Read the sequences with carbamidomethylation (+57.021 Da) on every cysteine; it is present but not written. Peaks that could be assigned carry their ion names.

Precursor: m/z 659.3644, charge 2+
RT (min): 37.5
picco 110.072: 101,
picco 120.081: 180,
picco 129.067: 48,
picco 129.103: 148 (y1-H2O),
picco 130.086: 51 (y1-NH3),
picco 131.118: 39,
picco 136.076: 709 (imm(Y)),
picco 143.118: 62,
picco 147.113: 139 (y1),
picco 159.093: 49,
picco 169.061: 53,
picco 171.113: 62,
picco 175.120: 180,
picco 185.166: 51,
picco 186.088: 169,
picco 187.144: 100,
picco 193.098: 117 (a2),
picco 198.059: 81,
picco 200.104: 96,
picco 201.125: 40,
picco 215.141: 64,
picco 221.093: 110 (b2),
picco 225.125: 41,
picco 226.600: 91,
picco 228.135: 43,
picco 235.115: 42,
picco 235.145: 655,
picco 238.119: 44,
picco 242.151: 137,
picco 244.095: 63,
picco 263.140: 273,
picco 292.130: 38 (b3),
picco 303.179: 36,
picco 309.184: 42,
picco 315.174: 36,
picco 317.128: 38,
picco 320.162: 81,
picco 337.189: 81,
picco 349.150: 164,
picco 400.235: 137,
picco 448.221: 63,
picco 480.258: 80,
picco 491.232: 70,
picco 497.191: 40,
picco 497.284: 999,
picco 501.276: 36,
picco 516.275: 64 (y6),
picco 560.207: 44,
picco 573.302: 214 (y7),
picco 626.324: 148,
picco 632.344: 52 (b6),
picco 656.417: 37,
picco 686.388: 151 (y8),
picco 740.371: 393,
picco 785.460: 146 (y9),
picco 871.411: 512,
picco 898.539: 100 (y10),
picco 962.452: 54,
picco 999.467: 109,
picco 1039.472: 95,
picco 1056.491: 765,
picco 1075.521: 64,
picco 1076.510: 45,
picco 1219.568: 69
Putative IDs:
1. GYAQLVIGPAGSGK | 0.99
Calculated mass: 1316.7089 Da
Explained intensity: 23%
Cleavages seen: 8 of 13
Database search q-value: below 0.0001
Neutral mass: 1316.714 Da

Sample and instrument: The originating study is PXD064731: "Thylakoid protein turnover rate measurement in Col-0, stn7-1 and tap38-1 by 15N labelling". organism=Arabidopsis thaliana. Experimental condition: strain: Col-0; genotype: wild type; treatment: 15N metabolic labelling. The proteins underwent trypsin digestion. The fragmentation method was HCD, and the measurements were made on Orbitrap Exploris 240.